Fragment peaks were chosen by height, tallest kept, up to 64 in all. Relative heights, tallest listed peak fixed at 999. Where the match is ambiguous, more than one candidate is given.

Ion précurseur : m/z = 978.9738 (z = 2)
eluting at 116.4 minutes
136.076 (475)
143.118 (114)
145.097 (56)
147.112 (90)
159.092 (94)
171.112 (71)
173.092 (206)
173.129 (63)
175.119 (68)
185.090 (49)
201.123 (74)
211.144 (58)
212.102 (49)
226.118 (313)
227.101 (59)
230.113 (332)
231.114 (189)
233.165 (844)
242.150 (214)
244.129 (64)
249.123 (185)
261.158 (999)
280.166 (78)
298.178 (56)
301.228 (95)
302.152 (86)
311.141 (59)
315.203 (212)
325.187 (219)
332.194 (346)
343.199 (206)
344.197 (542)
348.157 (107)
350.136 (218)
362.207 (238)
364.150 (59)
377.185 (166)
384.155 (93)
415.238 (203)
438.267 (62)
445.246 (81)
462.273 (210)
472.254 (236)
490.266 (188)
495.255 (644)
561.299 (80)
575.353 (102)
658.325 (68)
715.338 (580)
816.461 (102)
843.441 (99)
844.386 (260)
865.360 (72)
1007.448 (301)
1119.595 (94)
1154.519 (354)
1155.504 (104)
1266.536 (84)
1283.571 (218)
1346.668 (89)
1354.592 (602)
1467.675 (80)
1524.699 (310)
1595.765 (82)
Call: LFTAGIAEFYEGYYANK, 0.99
Formula: C94H129N19O27 | Theoretical neutral mass: 1955.9305 Da | Matched intensity: 81% | Backbone bonds with an ion: 14 of 16 | Precursor neutral mass: 1955.933 Da | Residues whose order the peaks leave open: L1-F2, A15-N16
Assigned peaks: 147.11 is y1 +K; 332.19 is y3 +AN; 495.26 is y4 +Y; 658.33 is y5 +Y; 715.34 is y6 +G; 844.39 is y7 +E; 1007.45 is y8 +Y; 1154.52 is y9 +F; 1283.57 is y10 +E; 1354.59 is y11 +A; 1467.68 is y12 +I; 1524.70 is y13 +G; 1595.77 is y14 +A; 261.16 is b2 +LF; 362.21 is b3 +T; 490.27 is b5 +AG; 244.13 is y2-NH3; 1266.54 is y10-NH3; 344.20 is b3-H2O; 415.24 is b4-H2O; 472.25 is b5-H2O; 233.17 is a2; 462.27 is a5; 143.12 is internal GI-CO; 145.10 is internal TA-CO; 171.11 is internal GI; 173.09 is internal TA; 212.10 is internal TAG-H2O; 230.11 is internal TAG; 231.11 is internal FT-H2O; 242.15 is internal AGI; 249.12 is internal FT; 311.14 is internal FY; 343.20 is internal TAGI; 348.16 is internal AEF; 350.14 is internal YEG; 377.19 is internal FTAG; 384.16 is internal GYY; 136.08 is Y immonium

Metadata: Source species: Glycine max. Soybean seeds were inoculated with the rhizobacteria Rhizobium sp. SL42, Hydrogenophaga sp. SL48, or both, with or without Bradyrhizobium japonicum, and grown under optimal or 150 mM NaCl conditions. Leaf proteomes were compared between inoculated and control plants to study growth promotion and salt stress responses. Recorded for this sample: material: leaf; setting: growth chamber, vermiculite; time: 28 days after planting. Digested with trypsin. Measured on Q Exactive HF.